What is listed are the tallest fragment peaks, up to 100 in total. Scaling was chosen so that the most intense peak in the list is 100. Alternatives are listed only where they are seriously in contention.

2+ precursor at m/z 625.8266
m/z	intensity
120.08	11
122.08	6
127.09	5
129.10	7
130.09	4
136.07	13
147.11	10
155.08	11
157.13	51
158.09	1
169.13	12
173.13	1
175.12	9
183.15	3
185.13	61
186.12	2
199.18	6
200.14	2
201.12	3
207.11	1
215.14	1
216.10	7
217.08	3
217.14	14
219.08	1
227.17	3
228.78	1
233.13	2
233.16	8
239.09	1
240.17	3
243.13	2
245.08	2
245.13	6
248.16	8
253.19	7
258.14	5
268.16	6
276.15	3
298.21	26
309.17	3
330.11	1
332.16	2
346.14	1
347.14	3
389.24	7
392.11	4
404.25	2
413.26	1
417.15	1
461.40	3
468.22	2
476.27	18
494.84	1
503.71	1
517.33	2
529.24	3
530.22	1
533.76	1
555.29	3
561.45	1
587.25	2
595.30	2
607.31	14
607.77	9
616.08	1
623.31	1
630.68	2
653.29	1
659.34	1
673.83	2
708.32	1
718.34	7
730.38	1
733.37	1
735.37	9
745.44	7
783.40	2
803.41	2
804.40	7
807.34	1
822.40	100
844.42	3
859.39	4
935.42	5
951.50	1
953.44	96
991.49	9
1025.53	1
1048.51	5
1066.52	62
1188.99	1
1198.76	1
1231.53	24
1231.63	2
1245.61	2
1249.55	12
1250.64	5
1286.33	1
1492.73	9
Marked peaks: 129.10: y(1)-H2O+, 130.09: y(1)-NH3+, 147.11: y(1)+, 157.13: a(2)+, 173.13: internal-SL-CO, 185.13: b(2)+, 199.18: internal-LL-CO, 201.12: internal-SL, 215.14: internal-LE-CO, 216.10: internal-SQ, 217.14: internal-LM-CO, 219.08: internal-MS, 227.17: internal-LL, 243.13: internal-LE, 245.13: internal-LM, 258.14: y(2)-H2O+, 276.15: y(2)+, 298.21: b(3)+, 332.16: internal-LMS, 347.14: internal-MSQ, 389.24: y(3)+, 468.22: y(8)-H2O++, 476.27: y(4)+, 533.76: y(9)++, 607.31: y(5)+, 718.34: y(6)-NH3+, 735.37: y(6)+, 822.40: y(7)+, 935.42: y(8)-H2O+, 953.44: y(8)+, 1048.51: y(9)-H2O+, 1066.52: y(9)+, 1250.64: precursor+
Possible peptides:
1. ALLMSQMSLEK, probability 99%
Modifications: none | Molecular formula: C53H95N13O17S2 | Calculated mass: 1249.6410 Da | Precursor mass error: -1.9 ppm | Bonds covered: 9 of 10 | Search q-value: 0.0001 | Order not shown by the fragments: A1-L2

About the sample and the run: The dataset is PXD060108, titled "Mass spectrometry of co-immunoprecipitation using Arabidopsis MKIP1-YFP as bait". The sample analysed here came from Arabidopsis thaliana. Experimental condition: strain: Col-0; extract: anti-YFP co-immunoprecipitate. The proteins had been digested by trypsin. Acquisition was done on Q Exactive. Fragment m/z values are singly charged equivalents where a charge could be assigned, and as recorded otherwise.